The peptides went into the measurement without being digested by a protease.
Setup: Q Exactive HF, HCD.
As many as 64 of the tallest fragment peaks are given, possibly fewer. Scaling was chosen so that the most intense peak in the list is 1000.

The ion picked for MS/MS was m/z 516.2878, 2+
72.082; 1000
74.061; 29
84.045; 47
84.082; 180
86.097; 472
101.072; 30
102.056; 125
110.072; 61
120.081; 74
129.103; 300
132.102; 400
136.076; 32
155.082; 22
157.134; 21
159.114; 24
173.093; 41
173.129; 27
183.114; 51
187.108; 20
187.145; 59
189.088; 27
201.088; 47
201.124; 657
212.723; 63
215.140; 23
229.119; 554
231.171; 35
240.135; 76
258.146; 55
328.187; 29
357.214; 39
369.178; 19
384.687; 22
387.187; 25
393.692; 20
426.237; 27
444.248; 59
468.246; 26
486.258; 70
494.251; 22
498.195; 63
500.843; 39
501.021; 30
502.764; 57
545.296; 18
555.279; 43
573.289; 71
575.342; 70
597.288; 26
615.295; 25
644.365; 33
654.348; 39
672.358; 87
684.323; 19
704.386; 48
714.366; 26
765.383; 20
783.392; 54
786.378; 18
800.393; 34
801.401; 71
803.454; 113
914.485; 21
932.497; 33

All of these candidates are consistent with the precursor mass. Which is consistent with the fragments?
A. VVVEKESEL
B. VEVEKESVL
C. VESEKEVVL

Answer: B
The b and y ions that match come to 2 for A, 10 for B and 7 for C.

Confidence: high
Annotated peaks: 72.082 is imm. V; 201.124 is a2; 229.119 is b2; 86.097 is imm. L/I; 132.102 is y1; 84.082 is imm. K-NH3; 102.056 is imm. E; 803.454 is y7; 240.135 is internal EK-H2O; 801.401 is b7; 486.258 is internal EVEK; 575.342 is y5; 444.248 is internal KESV; 258.146 is internal EK; 783.392 is b7-H2O; 704.386 is y6; 84.045 is imm. E-H2O; 357.214 is internal VEK; 231.171 is y2; 932.497 is y8; 328.187 is b3; 714.366 is b6; 387.187 is internal EKE; 159.114 is internal SV-CO; 914.485 is y8-H2O; 187.108 is internal SV; 369.178 is internal EKE-H2O